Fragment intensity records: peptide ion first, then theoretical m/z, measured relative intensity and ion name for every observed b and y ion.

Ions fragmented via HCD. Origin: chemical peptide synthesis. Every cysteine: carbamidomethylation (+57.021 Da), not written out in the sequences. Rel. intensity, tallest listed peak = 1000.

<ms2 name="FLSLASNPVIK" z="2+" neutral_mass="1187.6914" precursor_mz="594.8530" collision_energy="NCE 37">
<mz>147.113 260.197 261.160 348.192 359.265 456.318 461.276 532.313 570.361 657.393 728.430 733.388 841.514 928.546 1041.630</mz>
<intensity>130 323 567 239 28 1000 5 5 122 359 611 5 184 668 36</intensity>
<label>"y1" "y2" "b2" "b3" "y3" "y4" "b4" "b5" "y5" "y6" "y7" "b7" "y8" "y9" "y10"</label>
</ms2>

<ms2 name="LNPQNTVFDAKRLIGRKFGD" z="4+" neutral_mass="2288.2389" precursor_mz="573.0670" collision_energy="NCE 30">
<mz>134.045 191.066 227.122 228.134 325.187 338.135 420.923 466.230 508.288 531.314 541.311 574.993 595.362 613.008 630.880 655.694 668.336 688.045 726.059 761.928 811.462 861.986 919.008 983.037</mz>
<intensity>28 3 14 261 6 3 60 5 47 7 17 21 6 54 105 49 11 1000 22 182 56 76 186 42</intensity>
<label>"y1" "y2" "y6^3" "b2" "b3" "y3" "y11^3" "y4" "y13^3" "y9^2" "y14^3" "y15^3" "y10^2" "y16^3" "y11^2" "y17^3" "b6" "y18^3" "y19^3" "y13^2" "y14^2" "y15^2" "y16^2" "y17^2"</label>
</ms2>

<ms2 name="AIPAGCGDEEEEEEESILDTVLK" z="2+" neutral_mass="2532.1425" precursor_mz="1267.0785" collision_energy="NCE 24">
<mz>147.113 185.128 260.197 282.181 353.218 359.265 410.240 460.313 570.270 575.340 627.292 688.424 742.319 801.508 871.361 888.540 1000.404 1017.583 1062.462 1090.973 1126.492 1129.447 1146.625 1175.018 1231.560 1275.668 1387.532 1404.710 1516.574 1533.753 1662.796 1791.838 1963.887</mz>
<intensity>9 9 20 11 8 12 8 31 17 30 5 45 5 9 8 22 11 16 4 35 7 11 18 1000 8 20 9 20 8 19 11 10 7</intensity>
<label>"y1" "b2" "y2" "b3" "b4" "y3" "b5" "y4" "b6" "y5" "b7" "y6" "b8" "y7" "b9" "y8" "b10" "y9" "y18^2" "y19^2" "y20^2" "b11" "y10" "y21^2" "y22^2" "y11" "b13" "y12" "b14" "y13" "y14" "y15" "y17"</label>
</ms2>

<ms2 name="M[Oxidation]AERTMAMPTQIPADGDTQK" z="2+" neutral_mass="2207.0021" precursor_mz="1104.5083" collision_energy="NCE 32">
<mz>147.113 275.171 376.219 548.267 663.294 807.349 831.384 938.389 944.468 1072.527 1136.490 1264.548 1270.627 1377.632 1660.749</mz>
<intensity>46 48 172 339 134 77 1000 279 144 947 48 86 212 409 61</intensity>
<label>"y1" "y2" "y3" "y5" "y6" "b7" "y8" "b8" "y9" "y10" "b10" "b11" "y12" "b12" "b15"</label>
</ms2>

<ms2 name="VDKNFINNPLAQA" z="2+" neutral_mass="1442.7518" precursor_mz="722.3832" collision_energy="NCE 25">
<mz>215.103 218.114 289.151 343.198 402.235 457.241 473.243 499.287 521.769 578.311 604.309 613.330 613.830 615.336 672.849 677.859 717.393 727.373 831.436 840.457 945.479 987.526 1042.532 1101.569 1155.616 1226.653 1229.664 1344.691</mz>
<intensity>51 1000 572 72 38 133 172 971 314 274 338 257 289 12 15 400 555 251 260 122 468 42 37 25 444 581 27 13</intensity>
<label>"b2" "y2" "y3" "b3" "y4" "b4" "b8^2" "y5" "b9^2" "b10^2" "b5" "y6" "b11^2" "y11^2" "y12^2" "b12^2" "b6" "y7" "b7" "y8" "b8" "y9" "b9" "y10" "b10" "b11" "y11" "y12"</label>
</ms2>

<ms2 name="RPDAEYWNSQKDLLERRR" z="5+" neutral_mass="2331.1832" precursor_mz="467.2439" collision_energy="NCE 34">
<mz>175.119 244.164 254.161 281.515 308.686 331.220 369.188 421.770 434.253 440.225 472.267 479.283 487.321 534.294 543.331 569.268 588.648 607.360 650.876 707.897 732.331 800.937</mz>
<intensity>577 106 265 10 18 22 1000 277 76 699 171 128 28 192 106 445 79 97 246 358 33 52</intensity>
<label>"y1" "y3^2" "b2" "y6^3" "y4^2" "y2" "b3" "y6^2" "y10^3" "b4" "y11^3" "y7^2" "y3" "y12^3" "y8^2" "b5" "y13^3" "y9^2" "y10^2" "y11^2" "b6" "y12^2"</label>
</ms2>

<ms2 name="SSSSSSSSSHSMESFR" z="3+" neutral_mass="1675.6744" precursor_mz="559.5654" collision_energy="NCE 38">
<mz>175.071 175.119 409.219 447.200 490.716 534.232 538.262 577.748 621.264 664.780 669.302 708.296 751.812 756.334 893.393 980.425 1067.458</mz>
<intensity>538 1000 323 92 130 126 217 271 268 229 267 163 216 786 299 194 165</intensity>
<label>"b2" "y1" "y3" "y7^2" "y8^2" "y9^2" "y4" "y10^2" "y11^2" "y12^2" "y5" "y13^2" "y14^2" "y6" "y7" "y8" "y9"</label>
</ms2>

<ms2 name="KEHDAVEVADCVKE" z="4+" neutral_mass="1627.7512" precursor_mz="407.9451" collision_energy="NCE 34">
<mz>148.060 188.116 255.619 258.145 268.131 276.155 291.138 325.644 340.672 375.224 395.204 405.193 454.727 494.573 510.231 535.254 547.759 581.268 650.281 680.336 721.319 809.379 908.447 1094.511</mz>
<intensity>282 10 81 54 77 730 209 28 356 213 64 1000 284 9 84 219 14 251 253 212 55 444 32 9</intensity>
<label>"y1" "y3^2" "b4^2" "b2" "y4^2" "y2" "b5^2" "y5^2" "b6^2" "y3" "b3" "b7^2" "b8^2" "b13^3" "b4" "y4" "b10^2" "b5" "y5" "b6" "y6" "b7" "b8" "b10"</label>
</ms2>

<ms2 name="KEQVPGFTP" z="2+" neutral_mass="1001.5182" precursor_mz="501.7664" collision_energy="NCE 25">
<mz>116.071 217.118 258.145 386.203 393.711 444.235 485.272 518.261 639.346 786.414 887.462</mz>
<intensity>821 174 44 24 43 173 177 119 84 378 1000</intensity>
<label>"y1" "y2" "b2" "b3" "b7^2" "b8^2" "b4" "y5" "b6" "b7" "b8"</label>
</ms2>

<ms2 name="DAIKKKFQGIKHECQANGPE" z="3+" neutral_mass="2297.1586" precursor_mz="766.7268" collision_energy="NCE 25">
<mz>148.060 187.071 245.113 302.135 416.178 565.340 629.388 734.336 762.438 842.454 906.483 942.001 999.023 1000.013 1027.534</mz>
<intensity>113 82 1000 595 109 118 80 71 102 110 209 479 714 302 752</intensity>
<label>"y1" "b2" "y2" "y3" "y4" "b10^2" "b11^2" "y13^2" "b13^2" "b14^2" "b15^2" "b16^2" "b17^2" "y17^2" "b18^2"</label>
</ms2>

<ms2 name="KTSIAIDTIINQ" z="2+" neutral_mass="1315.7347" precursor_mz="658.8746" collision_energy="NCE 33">
<mz>147.076 230.150 261.119 307.697 317.182 365.211 374.203 415.735 430.266 472.277 487.287 501.303 588.335 614.387 703.362 729.414 830.462 943.546 1056.630 1170.673</mz>
<intensity>686 30 1000 6 16 13 147 67 75 17 17 134 6 260 11 149 341 485 198 43</intensity>
<label>"y1" "b2" "y2" "b6^2" "b3" "b7^2" "y3" "b8^2" "b4" "b9^2" "y4" "b5" "y5" "b6" "y6" "b7" "b8" "b9" "b10" "b11"</label>
</ms2>

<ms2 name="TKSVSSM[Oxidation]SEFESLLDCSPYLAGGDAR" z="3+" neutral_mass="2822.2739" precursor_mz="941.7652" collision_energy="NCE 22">
<mz>175.119 230.150 246.156 416.250 418.204 460.235 475.226 503.282 503.751 546.263 583.767 590.314 615.271 641.280 658.787 659.347 697.822 715.329 737.350 754.364 771.871 797.880 822.410 829.385 909.400 919.463 952.916 953.424 1001.443 1006.495 1082.974 1100.493 1139.516 1166.526 1175.035 1204.523 1229.535 1281.553 1289.570 1316.568 1394.637 1429.651 1542.736 1657.763 1904.825</mz>
<intensity>47 52 159 53 49 366 385 33 113 354 89 22 27 69 97 130 135 181 28 62 167 61 58 330 123 1000 267 255 28 392 54 43 97 221 82 36 67 392 43 70 125 98 63 22 41</intensity>
<label>"y1" "b2" "y2" "b4" "y4" "y9^2" "y5" "b5" "y10^2" "y6" "y11^2" "b6" "b11^2" "y12^2" "b12^2" "y7" "y13^2" "b13^2" "b7" "y14^2" "b14^2" "y15^2" "y8" "b15^2" "b16^2" "y9" "b17^2" "b9" "b18^2" "y10" "b19^2" "b10" "b20^2" "y11" "b21^2" "y22^2" "b11" "y12" "b24^2" "b12" "y13" "b13" "b14" "b15" "b17"</label>
</ms2>